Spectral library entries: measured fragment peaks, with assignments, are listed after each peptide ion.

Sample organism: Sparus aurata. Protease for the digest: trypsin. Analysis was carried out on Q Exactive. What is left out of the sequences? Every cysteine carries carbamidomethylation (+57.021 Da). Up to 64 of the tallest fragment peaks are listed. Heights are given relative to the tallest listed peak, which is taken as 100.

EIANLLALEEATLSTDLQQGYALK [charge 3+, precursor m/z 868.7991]
183.148  18
185.127  19 "IA internal"
186.086  29 "AN internal"
187.143  19
197.127  32
201.122  18 "LS internal"
211.143  19
212.101  13
215.137  78 "a2"
225.122  13 "b2-H2O"
228.133  19 "NL internal"
242.148  14 "LQ internal"
243.132  36 "b2"
244.164  20
258.107  15
259.091  14 "EE internal"
260.195  26 "y2"
284.122  15
292.127  12 "GYA internal"
296.158  17 "b3-H2O"
298.137  14
299.169  22 "IAN internal"
314.168  19 "b3"
324.225  14
331.231  36 "y3"
346.174  16
361.196  26
410.200  24 "b4-H2O"
412.253  16 "IANL internal"
428.210  16 "b4"
443.214  13
494.294  13 "y4"
523.284  50 "b5-H2O"
541.295  32 "b5"
551.315  41 "y5"
597.281  17
636.368  16 "b6-H2O"
637.355  14 "b6-NH3"
654.377  19 "b6"
662.344  13 "y6-NH3"
664.348  14
679.372  31 "y6"
707.403  17 "b7-H2O"
708.387  27 "b7-NH3"
710.365  18 "y13-H2O²⁺"
725.413  21 "b7"
790.405  22 "y7-NH3"
792.404  14
807.433  27 "y7"
821.475  14 "b8-NH3"
838.496  12 "b8"
863.442  26
920.515  34 "y8"
934.475  20
967.547  14 "b9"
1022.539  19
1035.535  60 "y9"
1079.557  40 "b10-NH3"
1136.585  47 "y10"
1150.602  25
1187.600  23
1223.619  100 "y11"
1336.707  26 "y12"
1438.743  14
ID confidence: 99%

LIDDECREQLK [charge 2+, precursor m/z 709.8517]
101.071  11 "Q immonium"
110.071  24
116.549  8
118.074  9
129.102  49 "y1-H2O"
130.086  27 "y1-NH3"
146.856  11
147.112  35 "y1"
171.061  10
179.300  11
199.144  14
199.180  100 "a2"
227.174  25 "b2"
233.132  27
239.113  14
251.150  12
257.918  10
260.196  23 "y2"
261.127  21
268.164  13
278.157  10
342.201  14 "b3"
390.167  13
422.214  12
445.233  10
482.239  10
539.751  11
559.279  15
601.273  11
616.617  10
653.306  14 "y10²⁺"
653.807  15 "y10²⁺ M+1"
657.165  10
678.836  13
702.348  31
775.759  11
785.767  12
813.381  18
818.379  12
830.406  12
830.921  10
833.428  16 "y6"
901.439  13
908.930  12
1061.140  12
1132.503  14
1159.509  29 "b9"
1192.515  32 "y9"
1193.522  34 "y9 M+1"
ID confidence: 99%

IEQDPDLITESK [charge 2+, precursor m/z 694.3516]
101.071  41 "Q immonium"
108.774  25
119.771  26
129.102  26 "y1-H2O"
129.702  26
138.619  27
144.323  35
163.063  25
186.935  28
206.808  24
215.138  81 "a2"
226.082  27
232.027  25
234.144  40 "y2"
240.097  31
243.133  49 "b2"
453.329  25
464.235  80 "y4"
503.732  27
550.172  28
564.285  29 "y10-H2O²⁺"
577.322  30 "y5"
634.845  26
755.648  27
902.481  100 "y8"
1017.507  47 "y9"
ID confidence: 99%

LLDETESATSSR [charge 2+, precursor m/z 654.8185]
92.612  9
101.071  22
102.055  20 "E immonium"
104.053  15
110.071  28
115.086  9
120.080  10
129.065  10
129.102  69
130.086  25
132.076  15
133.060  10
136.075  19
141.101  11
147.112  43
155.081  13
157.096  20
159.076  14
159.091  20
169.096  13
171.076  9
175.118  26 "y1"
185.091  11
186.087  9
187.143  18
197.128  17
199.179  100 "a2"
200.102  9
201.122  12
205.100  15
213.086  10
214.154  14
215.138  9
217.080  14
226.154  11
227.174  31 "b2"
229.117  9
231.096  9
235.118  20
244.164  29
245.076  16
258.144  9
262.150  11 "y2"
275.080  12
314.152  11
342.200  19 "b3"
356.209  17
357.248  21
497.280  9
521.265  11 "y5"
586.326  9
591.284  10
608.296  38 "y6"
626.324  14
659.366  8
685.393  16
737.338  43 "y7"
838.385  45 "y8"
865.365  26
967.426  24 "y9"
978.441  10
1033.584  9
1064.447  12 "y10-H2O"
1082.453  96 "y10"
ID confidence: 99%